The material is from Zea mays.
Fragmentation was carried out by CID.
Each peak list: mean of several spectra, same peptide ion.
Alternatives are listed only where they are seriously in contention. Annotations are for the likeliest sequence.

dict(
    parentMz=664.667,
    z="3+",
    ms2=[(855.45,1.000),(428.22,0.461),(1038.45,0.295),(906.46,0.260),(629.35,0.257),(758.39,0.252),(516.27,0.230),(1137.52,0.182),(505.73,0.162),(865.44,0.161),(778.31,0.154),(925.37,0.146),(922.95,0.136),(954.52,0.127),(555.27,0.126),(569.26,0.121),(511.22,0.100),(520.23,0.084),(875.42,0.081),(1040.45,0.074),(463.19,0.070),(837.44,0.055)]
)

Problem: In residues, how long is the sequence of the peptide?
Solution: 17 residues long.

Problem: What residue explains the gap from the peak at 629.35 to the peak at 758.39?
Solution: Difference 129.04, in line with glutamate (E) (residue mass 129.04).

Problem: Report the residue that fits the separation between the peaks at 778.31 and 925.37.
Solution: The residue matching the gap of 147.06 is phenylalanine (F), residue mass 147.07.

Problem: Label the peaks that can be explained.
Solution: 428.22 -> y8²⁺ | 463.19 -> b7²⁺ | 511.22 -> b8-NH3²⁺ | 516.27 -> y5 | 569.26 -> b9²⁺ | 629.35 -> y6 | 758.39 -> y7 | 778.31 -> b6 | 837.44 -> y8-H2O | 855.45 -> y8 | 865.44 -> y15²⁺ | 922.95 -> y16²⁺ | 925.37 -> b7 | 954.52 -> y9 | 1038.45 -> b8 | 1137.52 -> b9

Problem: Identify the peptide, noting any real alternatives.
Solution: FDTNYHFIVPELGPNTK
Estimated confidence: 99%

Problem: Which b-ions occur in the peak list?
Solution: b6, b7, b8 and b9.

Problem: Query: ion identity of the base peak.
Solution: m/z 855.45 represents y8, namely the last 8 residues (PELGPNTK), charge 1+.

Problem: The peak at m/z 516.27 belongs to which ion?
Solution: The ion at m/z 516.27 is y5, corresponding to the last 5 residues (GPNTK), charge 1+.